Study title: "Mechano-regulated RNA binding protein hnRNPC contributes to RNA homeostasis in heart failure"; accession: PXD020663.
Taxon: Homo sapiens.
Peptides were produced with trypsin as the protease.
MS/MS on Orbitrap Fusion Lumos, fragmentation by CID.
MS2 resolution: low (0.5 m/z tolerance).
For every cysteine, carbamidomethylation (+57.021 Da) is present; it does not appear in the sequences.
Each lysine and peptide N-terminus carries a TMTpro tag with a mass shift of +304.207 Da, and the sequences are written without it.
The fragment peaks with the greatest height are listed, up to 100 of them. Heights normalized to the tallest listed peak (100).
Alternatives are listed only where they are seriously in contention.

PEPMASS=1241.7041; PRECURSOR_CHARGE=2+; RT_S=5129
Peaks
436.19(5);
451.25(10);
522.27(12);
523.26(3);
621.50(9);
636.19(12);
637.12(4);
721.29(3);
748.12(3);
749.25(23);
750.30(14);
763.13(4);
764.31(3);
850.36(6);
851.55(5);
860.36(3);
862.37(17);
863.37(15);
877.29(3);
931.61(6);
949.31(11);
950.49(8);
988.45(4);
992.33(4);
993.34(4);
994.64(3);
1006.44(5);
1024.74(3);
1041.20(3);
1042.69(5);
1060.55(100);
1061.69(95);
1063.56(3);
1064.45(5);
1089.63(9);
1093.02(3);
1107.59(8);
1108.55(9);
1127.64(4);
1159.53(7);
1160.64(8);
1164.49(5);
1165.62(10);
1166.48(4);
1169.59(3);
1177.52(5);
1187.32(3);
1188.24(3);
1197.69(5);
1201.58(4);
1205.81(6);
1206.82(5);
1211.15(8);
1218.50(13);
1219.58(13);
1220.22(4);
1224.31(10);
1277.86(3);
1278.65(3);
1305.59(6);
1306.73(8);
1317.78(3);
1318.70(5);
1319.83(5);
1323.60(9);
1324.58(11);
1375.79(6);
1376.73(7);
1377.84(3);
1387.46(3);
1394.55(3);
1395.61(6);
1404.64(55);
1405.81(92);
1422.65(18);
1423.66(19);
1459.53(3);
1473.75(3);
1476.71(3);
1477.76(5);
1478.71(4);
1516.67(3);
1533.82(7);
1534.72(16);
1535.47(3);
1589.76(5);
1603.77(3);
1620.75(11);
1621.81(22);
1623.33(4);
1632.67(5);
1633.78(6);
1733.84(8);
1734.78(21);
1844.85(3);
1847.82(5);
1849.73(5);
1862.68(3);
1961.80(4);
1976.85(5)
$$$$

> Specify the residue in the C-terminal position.
K, lysine.

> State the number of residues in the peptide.
Number of residues: 18.

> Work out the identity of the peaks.
mz,ion
436.19,b1
451.25,y1
522.27,y2
523.26,y2 isotope
621.50,y3
636.19,b3
637.12,b3 isotope
721.29,a4
749.25,b4 or y4
850.36,y5
862.37,b5
949.31,b6
950.49,b6 isotope
1006.44,b7
1060.55,y7
1107.59,b8
1159.53,y8
1218.50,b9-H2O
1305.59,b10-H2O
1323.60,b10
1375.79,y10
1404.64,b11-H2O
1422.65,b11
1423.66,b11 isotope
1476.71,y11
1516.67,y12-NH3
1533.82,y12
1603.77,y13-NH3
1620.75,y13
1632.67,b13
1733.84,y14 or b14
1844.85,b15-NH3

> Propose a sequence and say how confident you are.
MAEILSGTESVPLTQVAK - very high

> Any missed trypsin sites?
None present.

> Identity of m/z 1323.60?
m/z: 1323.60 | Ion: b10 | Description: the first 10 residues (MAEILSGTES), charge 1+

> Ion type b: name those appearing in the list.
b1, b3, b5, b6, b7, b8, b10, b11 and b13.

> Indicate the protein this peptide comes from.
Titin (TTN, Q8WZ42), residues 32842 to 32859.